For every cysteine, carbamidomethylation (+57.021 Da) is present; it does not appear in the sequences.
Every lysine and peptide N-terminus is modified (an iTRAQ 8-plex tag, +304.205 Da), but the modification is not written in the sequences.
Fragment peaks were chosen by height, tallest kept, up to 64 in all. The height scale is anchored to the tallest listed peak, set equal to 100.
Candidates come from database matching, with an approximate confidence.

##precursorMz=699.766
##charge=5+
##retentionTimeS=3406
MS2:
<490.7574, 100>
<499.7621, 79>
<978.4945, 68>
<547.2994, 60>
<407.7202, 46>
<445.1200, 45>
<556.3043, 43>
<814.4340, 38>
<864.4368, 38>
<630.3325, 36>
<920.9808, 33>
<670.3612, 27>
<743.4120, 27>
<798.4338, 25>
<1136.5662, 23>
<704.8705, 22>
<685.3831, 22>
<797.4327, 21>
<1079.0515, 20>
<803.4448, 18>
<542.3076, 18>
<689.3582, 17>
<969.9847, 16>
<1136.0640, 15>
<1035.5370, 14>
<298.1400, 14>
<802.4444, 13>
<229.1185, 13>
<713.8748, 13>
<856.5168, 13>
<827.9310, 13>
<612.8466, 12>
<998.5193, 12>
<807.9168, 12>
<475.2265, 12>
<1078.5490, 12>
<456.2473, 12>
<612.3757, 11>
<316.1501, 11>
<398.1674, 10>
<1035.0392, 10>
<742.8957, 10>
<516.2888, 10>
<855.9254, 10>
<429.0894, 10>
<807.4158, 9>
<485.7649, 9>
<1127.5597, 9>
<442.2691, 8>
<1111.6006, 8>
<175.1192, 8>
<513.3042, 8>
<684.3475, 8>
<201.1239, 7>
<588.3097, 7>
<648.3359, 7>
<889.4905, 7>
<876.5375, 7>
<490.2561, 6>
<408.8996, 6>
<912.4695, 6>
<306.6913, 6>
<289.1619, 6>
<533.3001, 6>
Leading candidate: HAVSDPSILDSLDLNEDEREVLINNINR - 99%
Mods: only the fixed ones
Formula: C141[13C]7H244N43[15N]O53
Intensity explained: 79%
Backbone bonds with an ion: 21 of 27
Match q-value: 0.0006
Order not shown by the fragments: S4-D5, E18-L22, N25-I26
Assignments: y1 175.12, SI internal 201.12, LD internal 229.12, y2 289.16, LDS-H2O internal 298.14, b3 2+ 306.69, LDS internal 316.15, b5 2+ 407.72, b1 442.27, b6 2+ 456.25, b7-H2O 2+ 490.76, b7 2+ 499.76, b2 513.30, y4 516.29, b8-H2O 2+ 547.30, b8 2+ 556.30, b3 612.38, b9 2+ 612.85, y5 630.33, b10 2+ 670.36, y11 2+ 685.38, b11-H2O 2+ 704.87, b11 2+ 713.87, y12 2+ 742.90, y6 743.41, y13 2+ 807.42, y13 2+ isotope 807.92, b5 814.43, b13 2+ 827.93, y14-NH3 2+ 855.93, y14 2+ 864.44, y15-NH3 2+ 912.47, y15 2+ 920.98, y16-NH3 2+ 969.98, y16 2+ 978.49, b7 998.52, y17 2+ 1035.04, y17 2+ isotope 1035.54, y18 2+ 1078.55, y18 2+ isotope 1079.05, b8 1111.60, y19-NH3 2+ 1127.56, y19 2+ 1136.06, y19 2+ isotope 1136.57

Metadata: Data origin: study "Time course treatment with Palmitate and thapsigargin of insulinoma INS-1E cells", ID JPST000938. Sampled organism(s): Rattus rattus. Experimental condition: material: INS-1E insulinoma cells; strain: INS-1E. Proteolytic enzyme: trypsin. MS/MS on LTQ Orbitrap Velos, fragmentation by HCD.